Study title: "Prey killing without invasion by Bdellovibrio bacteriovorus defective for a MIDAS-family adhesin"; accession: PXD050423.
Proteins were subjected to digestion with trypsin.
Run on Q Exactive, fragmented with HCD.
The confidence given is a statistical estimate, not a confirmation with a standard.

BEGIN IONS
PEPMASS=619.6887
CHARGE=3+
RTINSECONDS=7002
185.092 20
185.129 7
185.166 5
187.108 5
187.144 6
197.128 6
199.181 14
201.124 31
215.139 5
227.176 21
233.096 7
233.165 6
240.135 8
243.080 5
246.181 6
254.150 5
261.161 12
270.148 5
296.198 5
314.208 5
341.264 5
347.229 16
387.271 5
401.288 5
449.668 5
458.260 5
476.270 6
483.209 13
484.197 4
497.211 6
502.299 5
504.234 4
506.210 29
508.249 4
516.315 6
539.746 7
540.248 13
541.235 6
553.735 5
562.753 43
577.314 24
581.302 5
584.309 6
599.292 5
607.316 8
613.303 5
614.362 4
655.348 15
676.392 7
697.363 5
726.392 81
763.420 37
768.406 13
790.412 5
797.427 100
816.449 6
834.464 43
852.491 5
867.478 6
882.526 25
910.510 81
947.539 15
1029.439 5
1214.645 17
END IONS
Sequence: AAAGRALDAIIASVTESLK (99%)
Elemental formula: C80H141N23O27 | Precursor mass error: +4.1 ppm | Share of listed intensity explained: 56% | Backbone bonds with an ion: 9 of 18 | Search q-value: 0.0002 | Precursor neutral mass: 1856.044 Da | Order not shown by the fragments: A1-D8, S17-K19
Fragment matches: 347.229 [y3+], 476.270 [y4+], 577.314 [y5+], 676.392 [y6+], 763.420 [y7+], 834.464 [y8+], 947.539 [y9+], 726.392 [b8+], 797.427 [b9+], 910.510 [b10+], 458.260 [y4-H2O+], 816.449 [y8-H2O+], 790.412 [b17-H2O++], 185.129 [AL internal], 187.108 [SV internal], 199.181 [II-CO internal], 201.124 [VT internal], 227.176 [II internal]